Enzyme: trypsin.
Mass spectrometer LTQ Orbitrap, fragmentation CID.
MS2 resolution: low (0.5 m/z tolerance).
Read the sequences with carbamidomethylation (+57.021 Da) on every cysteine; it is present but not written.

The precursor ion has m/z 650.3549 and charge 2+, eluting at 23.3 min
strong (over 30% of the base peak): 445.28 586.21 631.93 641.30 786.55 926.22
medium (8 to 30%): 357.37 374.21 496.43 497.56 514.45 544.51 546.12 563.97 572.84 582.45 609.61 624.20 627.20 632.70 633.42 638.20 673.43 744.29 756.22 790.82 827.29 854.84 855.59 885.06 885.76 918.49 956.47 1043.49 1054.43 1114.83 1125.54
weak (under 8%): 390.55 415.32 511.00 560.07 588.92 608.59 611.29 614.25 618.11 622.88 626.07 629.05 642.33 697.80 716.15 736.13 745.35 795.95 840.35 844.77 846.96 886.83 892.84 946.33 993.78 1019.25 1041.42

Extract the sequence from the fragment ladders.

The neutral mass of the precursor (m/z 650.3549, 2+) is 1298.695 Da.

y fragments, read from the C-terminus, starting with one water and one proton (19.018):
y 374.21: +355.19 = a stretch of undetermined residues
y 445.28: +71.07 = A
y 544.51: +99.23 = V
y 673.43: +128.92 = E
y 786.55: +113.12 = L/I
y 885.76: +99.21 = V
y 956.47: +70.71 = A
y 1043.49: +87.02 = S
y 1114.83: +71.34 = A
From: last y ion; to: whole peptide (MH+); difference: 184.87 = a gap, perhaps A + N, or G + K/Q

The b-ion series, read from the N-terminus, with a start of 1.007 (one proton):
b 415.32: +414.31 = a stretch of undetermined residues
b 514.45: +99.13 = V
b 627.20: +112.75 = L/I
b 756.22: +129.02 = E
b 855.59: +99.37 = V
b 926.22: +70.63 = A
b 1054.43: +128.21 = K/Q
b 1125.54: +71.11 = A
From the last b ion to the whole peptide (MH+ - H2O): 156.15 = R

The steps fix <gap 184.87>ASAVLEVA(K/Q)AR, where a mass stands for residues that they leave open. L = Leu or Ile.

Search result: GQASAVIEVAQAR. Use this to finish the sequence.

The gap of 184.87 is GQ, calculated 185.080.
The whole peptide comes to 1298.694 Da, against 1298.695 measured.

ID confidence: firm, 99%
What each peak is: y3 374.21, y4 445.28, y5 544.51, y6 673.43, y7 786.55, y8 885.76, y9 956.47, y10 1043.49, y11 1114.83, b5 415.32, b6 514.45, b7 627.20, b8 756.22, b9 855.59, b10 926.22, b11 1054.43, b12 1125.54, precursor-H2O^2 641.30, y8 M+1 886.83